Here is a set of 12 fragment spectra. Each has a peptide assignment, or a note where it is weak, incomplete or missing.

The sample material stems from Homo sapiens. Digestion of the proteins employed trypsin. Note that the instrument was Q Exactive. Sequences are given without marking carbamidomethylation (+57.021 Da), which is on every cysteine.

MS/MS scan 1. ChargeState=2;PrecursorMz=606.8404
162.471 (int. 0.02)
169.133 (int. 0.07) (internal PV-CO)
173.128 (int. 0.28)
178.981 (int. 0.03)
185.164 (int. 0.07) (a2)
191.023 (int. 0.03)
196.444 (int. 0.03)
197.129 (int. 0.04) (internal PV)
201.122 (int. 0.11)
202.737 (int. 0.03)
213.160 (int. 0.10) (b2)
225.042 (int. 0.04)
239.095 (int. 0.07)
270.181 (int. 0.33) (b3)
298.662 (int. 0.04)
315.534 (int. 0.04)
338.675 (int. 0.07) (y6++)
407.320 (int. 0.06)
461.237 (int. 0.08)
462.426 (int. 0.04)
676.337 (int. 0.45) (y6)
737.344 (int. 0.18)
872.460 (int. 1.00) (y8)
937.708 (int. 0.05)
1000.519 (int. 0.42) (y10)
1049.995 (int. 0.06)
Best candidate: VLGAPVPAFEGR (prob. 0.90)
Formula: C56H89N15O15
Precursor mass error: -0.0 ppm
Bonds covered: 4 of 11
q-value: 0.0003

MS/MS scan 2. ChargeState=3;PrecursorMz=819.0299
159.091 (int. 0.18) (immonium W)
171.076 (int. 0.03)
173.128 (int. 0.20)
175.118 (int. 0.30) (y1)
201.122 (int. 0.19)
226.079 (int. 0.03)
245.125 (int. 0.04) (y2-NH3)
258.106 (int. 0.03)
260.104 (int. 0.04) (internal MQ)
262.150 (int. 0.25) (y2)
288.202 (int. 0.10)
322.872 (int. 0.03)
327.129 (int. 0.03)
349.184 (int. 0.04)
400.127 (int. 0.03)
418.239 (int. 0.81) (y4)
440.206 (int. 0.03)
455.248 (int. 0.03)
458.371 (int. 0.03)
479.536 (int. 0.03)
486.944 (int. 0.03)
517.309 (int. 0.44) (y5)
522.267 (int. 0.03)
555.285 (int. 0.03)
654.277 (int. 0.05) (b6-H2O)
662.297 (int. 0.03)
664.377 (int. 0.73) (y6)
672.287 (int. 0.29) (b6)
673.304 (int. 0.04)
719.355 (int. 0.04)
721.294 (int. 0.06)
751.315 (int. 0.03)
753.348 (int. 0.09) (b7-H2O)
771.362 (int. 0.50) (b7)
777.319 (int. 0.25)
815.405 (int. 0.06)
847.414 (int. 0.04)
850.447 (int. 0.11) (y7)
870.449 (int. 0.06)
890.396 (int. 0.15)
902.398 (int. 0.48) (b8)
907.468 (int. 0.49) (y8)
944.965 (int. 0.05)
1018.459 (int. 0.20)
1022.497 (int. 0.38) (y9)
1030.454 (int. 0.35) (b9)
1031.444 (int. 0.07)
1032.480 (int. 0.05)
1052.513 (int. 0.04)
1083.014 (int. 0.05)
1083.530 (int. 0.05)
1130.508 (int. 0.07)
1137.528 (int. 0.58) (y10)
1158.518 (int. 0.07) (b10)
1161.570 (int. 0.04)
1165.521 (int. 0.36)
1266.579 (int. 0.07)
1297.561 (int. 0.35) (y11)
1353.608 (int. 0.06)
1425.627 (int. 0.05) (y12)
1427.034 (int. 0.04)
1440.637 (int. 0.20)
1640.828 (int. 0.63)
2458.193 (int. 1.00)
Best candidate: EGDRVDVMQQCDDGWFVGVSR (prob. 0.99)
Formula: C102H155N31O36S2
Precursor mass error: -0.6 ppm
Bonds covered: 14 of 20
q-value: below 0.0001

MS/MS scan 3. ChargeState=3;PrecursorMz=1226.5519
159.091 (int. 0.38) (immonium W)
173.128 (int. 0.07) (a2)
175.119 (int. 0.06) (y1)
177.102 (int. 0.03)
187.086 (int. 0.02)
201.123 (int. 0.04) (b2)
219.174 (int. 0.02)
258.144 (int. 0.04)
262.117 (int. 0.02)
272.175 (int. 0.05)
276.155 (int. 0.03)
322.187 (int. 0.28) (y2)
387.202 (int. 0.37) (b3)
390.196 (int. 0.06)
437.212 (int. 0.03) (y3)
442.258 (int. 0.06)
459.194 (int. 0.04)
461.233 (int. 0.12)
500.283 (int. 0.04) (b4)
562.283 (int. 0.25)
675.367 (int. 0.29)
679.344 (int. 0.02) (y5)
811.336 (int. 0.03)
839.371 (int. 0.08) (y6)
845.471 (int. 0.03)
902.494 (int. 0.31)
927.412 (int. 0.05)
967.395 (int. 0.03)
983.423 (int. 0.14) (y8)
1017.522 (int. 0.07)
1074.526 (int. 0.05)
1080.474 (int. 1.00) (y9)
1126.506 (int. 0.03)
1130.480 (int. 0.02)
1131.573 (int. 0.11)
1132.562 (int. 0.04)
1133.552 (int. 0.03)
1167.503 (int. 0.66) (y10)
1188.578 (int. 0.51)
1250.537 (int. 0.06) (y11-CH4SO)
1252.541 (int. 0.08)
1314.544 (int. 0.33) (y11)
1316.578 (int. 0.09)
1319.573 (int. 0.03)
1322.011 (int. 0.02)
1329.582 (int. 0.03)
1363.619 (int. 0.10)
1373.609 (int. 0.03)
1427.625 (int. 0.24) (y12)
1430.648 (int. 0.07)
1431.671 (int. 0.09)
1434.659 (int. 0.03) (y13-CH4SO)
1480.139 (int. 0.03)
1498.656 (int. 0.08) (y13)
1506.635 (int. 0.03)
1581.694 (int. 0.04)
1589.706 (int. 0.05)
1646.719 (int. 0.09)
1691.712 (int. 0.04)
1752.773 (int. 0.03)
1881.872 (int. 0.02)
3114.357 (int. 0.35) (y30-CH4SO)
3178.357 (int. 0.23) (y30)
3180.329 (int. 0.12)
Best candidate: SLWIGYSFLM[Oxidation]HTGAGDQGGGQALM[Oxidation]SPGSCLEDFR (prob. 0.90)
Formula: C159H237N43O52S3
Precursor mass error: -1.3 ppm
Bonds covered: 14 of 33
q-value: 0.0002

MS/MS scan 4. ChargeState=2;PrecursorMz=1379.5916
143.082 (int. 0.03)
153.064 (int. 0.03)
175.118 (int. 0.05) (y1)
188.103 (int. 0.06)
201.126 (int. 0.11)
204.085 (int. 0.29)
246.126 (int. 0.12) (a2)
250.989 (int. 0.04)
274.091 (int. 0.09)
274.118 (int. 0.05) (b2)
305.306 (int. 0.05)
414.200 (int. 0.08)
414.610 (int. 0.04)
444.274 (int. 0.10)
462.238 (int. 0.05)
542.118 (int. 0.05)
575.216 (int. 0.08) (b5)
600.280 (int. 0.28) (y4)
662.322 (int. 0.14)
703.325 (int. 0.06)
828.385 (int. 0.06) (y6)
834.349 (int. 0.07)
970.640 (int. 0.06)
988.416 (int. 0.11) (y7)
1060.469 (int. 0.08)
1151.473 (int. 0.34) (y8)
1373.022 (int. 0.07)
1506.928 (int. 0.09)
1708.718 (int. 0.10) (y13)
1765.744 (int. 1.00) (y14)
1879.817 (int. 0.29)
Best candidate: CIGDESFALGSQNEVYCLDDFYR (prob. 0.90)
Formula: C119H172N30O42S2
Precursor mass error: -0.0 ppm
Bonds covered: 9 of 22
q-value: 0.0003

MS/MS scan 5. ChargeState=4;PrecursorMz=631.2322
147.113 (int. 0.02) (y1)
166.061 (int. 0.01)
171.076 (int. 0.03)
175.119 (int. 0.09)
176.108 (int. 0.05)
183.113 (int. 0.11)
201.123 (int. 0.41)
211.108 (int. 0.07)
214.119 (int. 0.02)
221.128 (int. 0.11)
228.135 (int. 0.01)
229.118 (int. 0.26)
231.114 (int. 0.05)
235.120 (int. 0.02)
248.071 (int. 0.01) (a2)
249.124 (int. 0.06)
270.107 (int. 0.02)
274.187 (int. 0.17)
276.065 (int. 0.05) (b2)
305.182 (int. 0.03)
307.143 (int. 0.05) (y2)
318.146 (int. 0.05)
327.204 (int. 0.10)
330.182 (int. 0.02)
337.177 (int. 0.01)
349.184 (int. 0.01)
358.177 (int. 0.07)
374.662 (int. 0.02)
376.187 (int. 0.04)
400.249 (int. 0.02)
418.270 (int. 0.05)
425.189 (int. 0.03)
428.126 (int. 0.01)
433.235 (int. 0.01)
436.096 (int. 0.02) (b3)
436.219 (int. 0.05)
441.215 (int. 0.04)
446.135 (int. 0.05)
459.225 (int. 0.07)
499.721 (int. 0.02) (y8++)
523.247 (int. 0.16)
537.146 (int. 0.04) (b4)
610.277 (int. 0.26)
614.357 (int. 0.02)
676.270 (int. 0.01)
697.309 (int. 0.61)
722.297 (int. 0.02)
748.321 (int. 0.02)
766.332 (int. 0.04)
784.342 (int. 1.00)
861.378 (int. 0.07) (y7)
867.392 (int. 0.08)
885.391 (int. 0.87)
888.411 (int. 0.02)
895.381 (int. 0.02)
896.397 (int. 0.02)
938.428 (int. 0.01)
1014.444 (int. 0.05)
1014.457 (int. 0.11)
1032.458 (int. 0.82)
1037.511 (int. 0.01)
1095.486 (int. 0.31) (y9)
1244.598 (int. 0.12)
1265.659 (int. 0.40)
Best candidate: CDCTPCGTEACDPHSGHCLCK (prob. 0.90)
Formula: C95H148N32O37S6
Precursor mass error: -0.4 ppm
Bonds covered: 8 of 20
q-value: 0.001

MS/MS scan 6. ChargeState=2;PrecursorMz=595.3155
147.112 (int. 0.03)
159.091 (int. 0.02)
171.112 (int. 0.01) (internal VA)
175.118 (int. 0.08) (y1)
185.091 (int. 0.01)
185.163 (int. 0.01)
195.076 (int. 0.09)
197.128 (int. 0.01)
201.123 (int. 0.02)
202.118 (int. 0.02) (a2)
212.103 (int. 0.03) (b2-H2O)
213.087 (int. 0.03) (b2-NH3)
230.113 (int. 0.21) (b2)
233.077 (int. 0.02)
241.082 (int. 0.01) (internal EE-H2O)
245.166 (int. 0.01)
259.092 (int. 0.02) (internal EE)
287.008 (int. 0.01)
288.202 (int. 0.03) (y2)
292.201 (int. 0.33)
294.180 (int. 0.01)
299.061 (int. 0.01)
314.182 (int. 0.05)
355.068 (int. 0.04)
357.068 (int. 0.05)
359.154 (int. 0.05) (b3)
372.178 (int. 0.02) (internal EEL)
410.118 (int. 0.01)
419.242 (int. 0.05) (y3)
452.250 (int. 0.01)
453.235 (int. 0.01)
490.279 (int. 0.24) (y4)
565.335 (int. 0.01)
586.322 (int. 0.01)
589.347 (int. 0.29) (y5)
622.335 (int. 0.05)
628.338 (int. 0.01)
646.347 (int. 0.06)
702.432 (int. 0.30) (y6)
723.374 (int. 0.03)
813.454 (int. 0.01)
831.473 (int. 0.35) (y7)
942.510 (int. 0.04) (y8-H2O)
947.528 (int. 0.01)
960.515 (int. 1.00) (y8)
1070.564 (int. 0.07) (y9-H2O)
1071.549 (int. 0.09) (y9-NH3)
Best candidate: TQEELVAMLR (prob. 0.99)
Formula: C50H88N14O17S
Precursor mass error: -0.7 ppm
Bonds covered: 8 of 9
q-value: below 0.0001

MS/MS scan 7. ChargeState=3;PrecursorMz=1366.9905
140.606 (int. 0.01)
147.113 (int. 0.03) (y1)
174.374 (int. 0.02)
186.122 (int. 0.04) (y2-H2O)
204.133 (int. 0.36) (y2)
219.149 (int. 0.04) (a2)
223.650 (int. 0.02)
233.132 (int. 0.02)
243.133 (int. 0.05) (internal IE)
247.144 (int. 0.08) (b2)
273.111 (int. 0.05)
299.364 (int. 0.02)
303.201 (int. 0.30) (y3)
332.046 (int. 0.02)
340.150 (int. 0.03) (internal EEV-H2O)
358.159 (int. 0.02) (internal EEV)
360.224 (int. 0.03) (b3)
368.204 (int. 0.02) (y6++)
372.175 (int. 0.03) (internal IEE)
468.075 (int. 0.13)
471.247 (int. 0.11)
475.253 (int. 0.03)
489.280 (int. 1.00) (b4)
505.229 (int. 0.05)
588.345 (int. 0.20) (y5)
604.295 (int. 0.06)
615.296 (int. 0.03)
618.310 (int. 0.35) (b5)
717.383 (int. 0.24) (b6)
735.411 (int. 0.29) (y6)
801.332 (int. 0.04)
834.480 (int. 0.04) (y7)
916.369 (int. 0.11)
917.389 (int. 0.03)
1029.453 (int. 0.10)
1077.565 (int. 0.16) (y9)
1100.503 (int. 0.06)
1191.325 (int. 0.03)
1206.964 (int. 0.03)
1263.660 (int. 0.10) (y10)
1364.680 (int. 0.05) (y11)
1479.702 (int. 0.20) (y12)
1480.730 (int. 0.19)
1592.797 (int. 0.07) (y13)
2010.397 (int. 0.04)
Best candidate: FVIEEVPGELM[Oxidation]QEDLATDDVM[Oxidation]LLDTWDQVFVWVGK (prob. 0.90)
Formula: C186H280N40O60S2
Precursor mass error: -0.8 ppm
Bonds covered: 16 of 34
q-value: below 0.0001

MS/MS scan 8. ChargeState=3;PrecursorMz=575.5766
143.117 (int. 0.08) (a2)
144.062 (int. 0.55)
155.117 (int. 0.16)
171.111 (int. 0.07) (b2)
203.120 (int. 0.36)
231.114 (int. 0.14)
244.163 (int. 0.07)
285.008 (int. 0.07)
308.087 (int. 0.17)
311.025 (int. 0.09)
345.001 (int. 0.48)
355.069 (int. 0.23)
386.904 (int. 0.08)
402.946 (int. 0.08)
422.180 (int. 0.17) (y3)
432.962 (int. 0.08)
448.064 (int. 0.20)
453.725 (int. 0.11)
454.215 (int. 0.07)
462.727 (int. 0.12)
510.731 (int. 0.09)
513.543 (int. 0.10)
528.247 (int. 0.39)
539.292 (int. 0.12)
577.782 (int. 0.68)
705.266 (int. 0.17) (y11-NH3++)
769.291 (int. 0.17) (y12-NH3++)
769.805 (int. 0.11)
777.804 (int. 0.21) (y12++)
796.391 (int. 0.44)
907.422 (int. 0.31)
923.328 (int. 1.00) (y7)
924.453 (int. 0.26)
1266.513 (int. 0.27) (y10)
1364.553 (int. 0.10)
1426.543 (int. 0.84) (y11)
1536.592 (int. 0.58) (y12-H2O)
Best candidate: VAQCSQKPCEDSCR (prob. 0.90)
Formula: C65H109N23O26S3
Precursor mass error: +0.2 ppm
Bonds covered: 5 of 13
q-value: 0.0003

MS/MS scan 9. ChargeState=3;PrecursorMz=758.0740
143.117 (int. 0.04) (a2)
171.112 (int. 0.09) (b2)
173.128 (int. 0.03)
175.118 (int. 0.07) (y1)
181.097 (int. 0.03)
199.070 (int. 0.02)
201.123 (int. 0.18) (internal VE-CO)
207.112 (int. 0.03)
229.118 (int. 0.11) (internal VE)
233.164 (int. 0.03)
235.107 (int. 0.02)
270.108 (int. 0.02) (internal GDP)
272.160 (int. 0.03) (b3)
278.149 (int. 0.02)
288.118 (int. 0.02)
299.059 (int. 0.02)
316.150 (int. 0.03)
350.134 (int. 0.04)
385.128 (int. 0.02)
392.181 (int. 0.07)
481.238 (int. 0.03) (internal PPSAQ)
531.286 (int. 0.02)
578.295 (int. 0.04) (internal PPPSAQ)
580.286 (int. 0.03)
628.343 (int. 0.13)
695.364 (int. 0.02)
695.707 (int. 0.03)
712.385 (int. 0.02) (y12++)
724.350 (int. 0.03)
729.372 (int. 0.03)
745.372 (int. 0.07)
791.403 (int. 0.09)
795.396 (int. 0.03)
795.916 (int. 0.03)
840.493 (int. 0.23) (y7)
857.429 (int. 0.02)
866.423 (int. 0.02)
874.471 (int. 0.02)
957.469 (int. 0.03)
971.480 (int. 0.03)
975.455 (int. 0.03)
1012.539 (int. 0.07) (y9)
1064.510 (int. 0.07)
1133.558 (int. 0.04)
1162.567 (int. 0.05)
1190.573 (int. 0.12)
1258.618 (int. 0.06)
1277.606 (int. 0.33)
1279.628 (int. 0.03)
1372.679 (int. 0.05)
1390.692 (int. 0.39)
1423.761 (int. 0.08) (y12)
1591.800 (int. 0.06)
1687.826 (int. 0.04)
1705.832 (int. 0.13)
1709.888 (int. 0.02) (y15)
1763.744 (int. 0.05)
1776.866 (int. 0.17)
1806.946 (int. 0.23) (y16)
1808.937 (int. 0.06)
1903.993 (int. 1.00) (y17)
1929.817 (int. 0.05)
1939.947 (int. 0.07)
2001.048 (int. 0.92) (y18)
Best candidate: VATPPPSAQPWKGDPVEQLVR (prob. 0.90)
Formula: C103H162N28O30
Precursor mass error: -0.4 ppm
Bonds covered: 9 of 20
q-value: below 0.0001

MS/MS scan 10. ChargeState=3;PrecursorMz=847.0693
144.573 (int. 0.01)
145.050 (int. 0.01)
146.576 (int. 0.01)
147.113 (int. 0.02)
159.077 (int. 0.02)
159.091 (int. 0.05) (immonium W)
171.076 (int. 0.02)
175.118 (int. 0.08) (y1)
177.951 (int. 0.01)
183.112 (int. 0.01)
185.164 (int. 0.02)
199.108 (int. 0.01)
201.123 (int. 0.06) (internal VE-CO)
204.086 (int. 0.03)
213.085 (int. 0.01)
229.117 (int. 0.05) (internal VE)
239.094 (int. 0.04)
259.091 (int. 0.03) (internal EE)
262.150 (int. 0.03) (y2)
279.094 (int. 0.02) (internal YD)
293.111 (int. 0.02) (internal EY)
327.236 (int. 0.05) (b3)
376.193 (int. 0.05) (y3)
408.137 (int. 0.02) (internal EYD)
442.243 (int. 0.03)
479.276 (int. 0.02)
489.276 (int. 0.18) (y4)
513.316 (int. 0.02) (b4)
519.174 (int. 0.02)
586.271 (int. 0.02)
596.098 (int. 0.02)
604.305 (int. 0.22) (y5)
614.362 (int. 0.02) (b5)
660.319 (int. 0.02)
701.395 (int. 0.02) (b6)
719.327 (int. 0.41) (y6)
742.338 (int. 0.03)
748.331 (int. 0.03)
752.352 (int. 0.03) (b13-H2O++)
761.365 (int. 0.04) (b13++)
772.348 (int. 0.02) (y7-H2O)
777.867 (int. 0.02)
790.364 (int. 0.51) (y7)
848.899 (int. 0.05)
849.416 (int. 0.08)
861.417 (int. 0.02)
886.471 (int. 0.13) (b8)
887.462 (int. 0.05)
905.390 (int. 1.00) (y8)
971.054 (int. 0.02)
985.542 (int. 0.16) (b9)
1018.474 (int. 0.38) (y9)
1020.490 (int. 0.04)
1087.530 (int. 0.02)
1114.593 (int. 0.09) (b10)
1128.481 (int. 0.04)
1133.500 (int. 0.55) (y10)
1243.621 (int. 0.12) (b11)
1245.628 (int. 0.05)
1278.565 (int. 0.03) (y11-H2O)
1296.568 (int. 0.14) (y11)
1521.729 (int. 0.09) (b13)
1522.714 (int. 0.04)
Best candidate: VKVWTSGQVEEYDLDADDINSR (prob. 0.99)
Formula: C109H167N29O41
Precursor mass error: -0.5 ppm
Bonds covered: 18 of 21
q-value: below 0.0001

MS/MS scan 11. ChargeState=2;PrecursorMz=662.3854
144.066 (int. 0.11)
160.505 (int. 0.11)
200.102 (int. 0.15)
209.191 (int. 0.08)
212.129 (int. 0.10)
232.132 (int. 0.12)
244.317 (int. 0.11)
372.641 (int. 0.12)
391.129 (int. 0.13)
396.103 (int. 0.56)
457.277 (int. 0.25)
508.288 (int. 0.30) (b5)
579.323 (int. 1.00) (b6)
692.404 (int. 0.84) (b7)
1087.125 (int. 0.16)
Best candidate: LGIHSALLDEKK (prob. 0.80)

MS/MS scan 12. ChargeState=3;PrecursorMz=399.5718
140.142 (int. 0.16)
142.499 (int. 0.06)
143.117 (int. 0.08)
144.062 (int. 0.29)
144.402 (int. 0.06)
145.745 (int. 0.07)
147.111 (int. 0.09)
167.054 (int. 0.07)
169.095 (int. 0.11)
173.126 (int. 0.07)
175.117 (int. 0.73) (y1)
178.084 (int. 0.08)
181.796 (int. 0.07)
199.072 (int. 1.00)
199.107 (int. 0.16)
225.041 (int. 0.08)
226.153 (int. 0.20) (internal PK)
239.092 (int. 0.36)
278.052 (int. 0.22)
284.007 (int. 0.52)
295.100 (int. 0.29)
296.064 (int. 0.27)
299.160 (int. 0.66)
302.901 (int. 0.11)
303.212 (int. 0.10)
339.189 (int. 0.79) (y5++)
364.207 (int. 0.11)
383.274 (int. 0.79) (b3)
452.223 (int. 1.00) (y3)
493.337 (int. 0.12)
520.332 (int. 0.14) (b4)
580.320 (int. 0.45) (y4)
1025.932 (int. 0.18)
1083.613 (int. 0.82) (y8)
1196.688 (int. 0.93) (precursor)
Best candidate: IIRHPKYNR (prob. 0.99)
Formula: C54H89N19O12
Precursor mass error: -0.2 ppm
Bonds covered: 6 of 8
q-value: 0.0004